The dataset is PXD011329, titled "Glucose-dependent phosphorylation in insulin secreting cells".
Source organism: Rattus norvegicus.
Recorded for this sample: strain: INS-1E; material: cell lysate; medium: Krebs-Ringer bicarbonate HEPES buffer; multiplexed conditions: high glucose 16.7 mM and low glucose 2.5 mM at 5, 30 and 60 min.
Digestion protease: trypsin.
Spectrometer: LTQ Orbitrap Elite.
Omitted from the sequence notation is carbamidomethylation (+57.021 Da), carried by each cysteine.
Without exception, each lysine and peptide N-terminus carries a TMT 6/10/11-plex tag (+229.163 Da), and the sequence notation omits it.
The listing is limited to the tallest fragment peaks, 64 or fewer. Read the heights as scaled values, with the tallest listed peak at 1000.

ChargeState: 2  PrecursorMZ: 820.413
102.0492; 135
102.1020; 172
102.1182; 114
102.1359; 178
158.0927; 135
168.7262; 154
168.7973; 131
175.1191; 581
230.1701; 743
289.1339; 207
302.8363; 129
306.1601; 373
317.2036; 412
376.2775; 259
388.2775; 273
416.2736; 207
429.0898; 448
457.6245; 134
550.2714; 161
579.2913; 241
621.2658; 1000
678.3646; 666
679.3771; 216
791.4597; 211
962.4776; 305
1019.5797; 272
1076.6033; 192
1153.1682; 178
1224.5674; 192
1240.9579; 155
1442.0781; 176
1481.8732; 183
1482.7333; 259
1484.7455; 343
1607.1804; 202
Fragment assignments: 175.1191 y1+, 306.1601 y2+, 621.2658 y5+, 962.4776 y8+, 1224.5674 y10+, 317.2036 b1+, 416.2736 b2+, 678.3646 b4+, 791.4597 b5+, 1019.5797 b7+, 1076.6033 b8+, 158.0927 y1-NH3+, 289.1339 y2-NH3+, 388.2775 a2+, 230.1701 tag ion
Matches:
* SVFDILDGEEMR [very strong]
Calculated mass: 1638.8126 Da
Bonds covered: 8 of 11
Protein match: Cap-specific mRNA (nucleoside-2'-O-)-methyltransferase 1 (Cmtr1, Q5U2Z5)